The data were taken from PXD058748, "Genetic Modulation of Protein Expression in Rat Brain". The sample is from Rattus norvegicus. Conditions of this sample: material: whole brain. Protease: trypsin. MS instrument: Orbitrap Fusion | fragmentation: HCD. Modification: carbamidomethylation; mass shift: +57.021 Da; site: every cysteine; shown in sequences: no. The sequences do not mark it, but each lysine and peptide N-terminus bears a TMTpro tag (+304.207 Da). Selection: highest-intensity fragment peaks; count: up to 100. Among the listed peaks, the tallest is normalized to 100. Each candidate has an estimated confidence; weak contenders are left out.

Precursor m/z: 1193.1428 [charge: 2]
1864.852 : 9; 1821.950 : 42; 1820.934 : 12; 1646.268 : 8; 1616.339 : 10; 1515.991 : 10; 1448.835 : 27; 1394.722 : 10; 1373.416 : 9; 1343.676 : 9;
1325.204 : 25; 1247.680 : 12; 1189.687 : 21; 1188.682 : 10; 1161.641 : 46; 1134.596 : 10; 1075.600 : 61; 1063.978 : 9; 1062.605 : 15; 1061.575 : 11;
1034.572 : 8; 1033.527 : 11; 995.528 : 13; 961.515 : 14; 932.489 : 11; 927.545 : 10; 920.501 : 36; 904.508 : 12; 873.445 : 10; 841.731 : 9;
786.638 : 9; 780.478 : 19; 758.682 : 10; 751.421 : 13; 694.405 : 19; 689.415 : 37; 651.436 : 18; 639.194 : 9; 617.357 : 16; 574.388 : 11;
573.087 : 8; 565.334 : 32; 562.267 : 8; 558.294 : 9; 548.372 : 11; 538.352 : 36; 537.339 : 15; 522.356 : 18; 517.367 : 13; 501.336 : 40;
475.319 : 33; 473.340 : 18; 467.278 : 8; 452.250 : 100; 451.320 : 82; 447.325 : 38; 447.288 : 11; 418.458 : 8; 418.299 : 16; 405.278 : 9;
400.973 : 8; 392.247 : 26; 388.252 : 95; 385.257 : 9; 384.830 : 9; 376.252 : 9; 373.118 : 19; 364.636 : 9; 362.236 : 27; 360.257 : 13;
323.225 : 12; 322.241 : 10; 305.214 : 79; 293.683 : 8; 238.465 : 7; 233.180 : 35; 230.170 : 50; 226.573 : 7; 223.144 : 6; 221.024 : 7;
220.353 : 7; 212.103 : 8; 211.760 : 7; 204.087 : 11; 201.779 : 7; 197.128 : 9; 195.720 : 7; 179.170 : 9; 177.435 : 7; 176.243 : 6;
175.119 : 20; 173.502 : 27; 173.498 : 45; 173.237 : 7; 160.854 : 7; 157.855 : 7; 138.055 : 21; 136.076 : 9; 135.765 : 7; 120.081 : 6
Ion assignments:
ion	m/z
y1	175.119
y3	385.257
y6	751.421
y9	1075.600
y10	1188.682
y12	1448.835
y15	1820.934
b1	452.250
b2	565.334
y8-NH3	961.515
b2-CH4SO	501.336
b5-CH4SO	873.445
a2	537.339
Imm-F	120.081
cleaved tag	305.214
Call: M(ox)IPCDFLIPVQTQHPIR
Chance of being right: 0.99
Other contenders: none close
Mods: oxidation on M1
Molecular formula: C101[13C]7H174N26[15N]2O28S2
Intensity explained: 24%
Bond coverage: 8 of 16
Taxon: Rattus norvegicus
Stretches of unproven order: P3-D5, F6-L7, P9-Q11, T12-H14, P15-I16